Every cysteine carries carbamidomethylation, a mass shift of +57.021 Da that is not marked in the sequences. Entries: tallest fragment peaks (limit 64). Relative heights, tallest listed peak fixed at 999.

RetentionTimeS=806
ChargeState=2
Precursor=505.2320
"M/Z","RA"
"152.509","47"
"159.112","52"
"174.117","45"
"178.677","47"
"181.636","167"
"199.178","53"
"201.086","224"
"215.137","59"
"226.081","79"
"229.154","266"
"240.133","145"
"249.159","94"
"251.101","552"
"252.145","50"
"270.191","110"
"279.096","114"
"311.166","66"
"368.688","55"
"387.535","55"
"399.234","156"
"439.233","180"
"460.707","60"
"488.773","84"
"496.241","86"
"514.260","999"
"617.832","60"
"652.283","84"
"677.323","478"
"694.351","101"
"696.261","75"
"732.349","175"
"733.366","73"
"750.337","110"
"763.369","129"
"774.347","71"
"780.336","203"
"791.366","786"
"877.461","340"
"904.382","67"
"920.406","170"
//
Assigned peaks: b2+ +RL (270.191), b3+ +E (399.234), b4+ +D (514.260), b5+ +Y (677.323), b6+ +N (791.366), b7+ +E (920.406), b7++ (460.707), y2-H2O+ (201.086), a6+ (763.369), int(DY-CO) (251.101), int(DY) (279.096)
Peptide call: RLEDYNEA (prob. 99%)
Modifications: none; Elemental formula: C42H64N12O17; Theoretical neutral mass: 1008.4512 Da; Error: -1.8 ppm; Bond coverage: 6 of 7; Observed mass: 1008.449 Da; Peptide ends: one end was not made by the enzyme; Residues the ladder does not order: R1-L2

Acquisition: Derived from Saccharomyces cerevisiae. Sample conditions: strain: BY4741; material: isolated vacuoles; genotype: wild type; time: stationary phase. Protease: trypsin. Fragmentation: HCD; instrument: Orbitrap Eclipse.